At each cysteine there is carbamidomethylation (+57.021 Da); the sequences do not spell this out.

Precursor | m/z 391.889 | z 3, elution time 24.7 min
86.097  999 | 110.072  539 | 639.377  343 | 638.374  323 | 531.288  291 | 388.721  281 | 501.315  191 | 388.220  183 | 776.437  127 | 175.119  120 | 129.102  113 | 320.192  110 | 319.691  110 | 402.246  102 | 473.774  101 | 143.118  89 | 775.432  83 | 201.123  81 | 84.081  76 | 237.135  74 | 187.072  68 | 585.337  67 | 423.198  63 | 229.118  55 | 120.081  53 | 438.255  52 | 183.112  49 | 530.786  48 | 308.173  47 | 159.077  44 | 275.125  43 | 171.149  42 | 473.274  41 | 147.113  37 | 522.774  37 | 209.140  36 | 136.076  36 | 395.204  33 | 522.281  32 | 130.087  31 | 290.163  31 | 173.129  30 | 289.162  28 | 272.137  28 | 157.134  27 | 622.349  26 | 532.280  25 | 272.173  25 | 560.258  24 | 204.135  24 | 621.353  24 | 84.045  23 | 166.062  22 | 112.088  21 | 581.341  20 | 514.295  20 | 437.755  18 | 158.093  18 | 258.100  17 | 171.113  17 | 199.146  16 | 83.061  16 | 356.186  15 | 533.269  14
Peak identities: {"y1 +R": 175.119, "y2 +N": 289.162, "y3 +L": 402.246, "y4 +V": 501.315, "y5 +H": 638.374, "y5++": 319.691, "y6 +H": 775.432, "y6++": 388.220, "y7++ +V": 437.755, "y8++ +A": 473.274, "y9++ +D": 530.786, "b2 +ID": 229.118, "y1-NH3": 158.093, "y2-NH3": 272.137, "y5-NH3": 621.353, "a2": 201.123, "internal AV-CO": 143.118, "internal DA-CO": 159.077, "internal AV": 171.113, "internal DA": 187.072, "internal VH-CO": 209.140, "internal VH": 237.135, "internal HH": 275.125, "internal AVH": 308.173, "internal DAVH": 423.198, "imm(L/I)": 86.097, "imm(H)": 110.072, "imm(R-NH3)": 112.088}
Possible sequences:
1. IDAVHHVLNR, 0.99
Modified residues: none | Calculated monoisotopic mass: 1172.6414 Da | Bonds covered: 9 of 9 | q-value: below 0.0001 | Measured neutral mass: 1172.645 Da | Residues whose order the peaks leave open: none

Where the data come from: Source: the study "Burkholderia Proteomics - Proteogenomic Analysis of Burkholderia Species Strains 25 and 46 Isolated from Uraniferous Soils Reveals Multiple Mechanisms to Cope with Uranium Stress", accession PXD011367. Sample source (organism): Burkholderia sp. H5.7(2011). Experimental condition: strain: SRS-46; genome: SAMN08567954; material: cells; treatment: uranyl nitrate; dose: 1000 µM uranium; time: 1 day; medium: 4 M medium with 0.04% yeast extract. Digested with trypsin. Source instrument: Q Exactive.